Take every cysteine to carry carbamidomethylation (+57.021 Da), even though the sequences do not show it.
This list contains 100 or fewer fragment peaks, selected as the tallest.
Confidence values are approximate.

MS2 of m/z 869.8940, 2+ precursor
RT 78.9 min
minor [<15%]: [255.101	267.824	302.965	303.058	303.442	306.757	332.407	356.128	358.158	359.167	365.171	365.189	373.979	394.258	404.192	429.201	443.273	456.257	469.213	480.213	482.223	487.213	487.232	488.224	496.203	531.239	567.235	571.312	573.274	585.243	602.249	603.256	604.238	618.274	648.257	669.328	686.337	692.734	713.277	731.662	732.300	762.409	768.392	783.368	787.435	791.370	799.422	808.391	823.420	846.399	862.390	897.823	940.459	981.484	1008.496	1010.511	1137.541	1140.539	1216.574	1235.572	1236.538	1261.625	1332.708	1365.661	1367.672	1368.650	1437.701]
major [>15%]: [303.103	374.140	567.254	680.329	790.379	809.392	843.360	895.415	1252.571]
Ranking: {"[+42.0106]-MEAIDELSQLSDSMK": 0.99}
Theoretical neutral mass: 1737.7801 Da | Precursor error: -3.8 ppm | Share of listed intensity explained: 64% | Backbone bonds with an ion: 12 of 14 | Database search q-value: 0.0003 | Precursor neutral mass: 1737.773 Da
Ions assigned: 303.10 is b2, 356.13 is b3-H2O, 358.16 is IDE internal, 365.19 is y3, 374.14 is b3, 429.20 is EAID internal, 469.21 is b4-H2O, 480.21 is y4, 487.21 is b4, 567.24 is y5, 602.25 is b5, 618.27 is y11-NH3^2, 680.33 is y6, 713.28 is b6-H2O, 783.37 is y14^2, 790.38 is y7-H2O, 791.37 is y7-NH3, 808.39 is y7, 809.39 is y7 M+1, 895.42 is y8, 1008.50 is y9, 1137.54 is y10, 1252.57 is y11, 1365.66 is y12

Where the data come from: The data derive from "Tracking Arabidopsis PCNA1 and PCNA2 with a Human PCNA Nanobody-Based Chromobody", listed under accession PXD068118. Organism of origin: Arabidopsis thaliana. Enzyme: trypsin. Run on timsTOF Pro 2.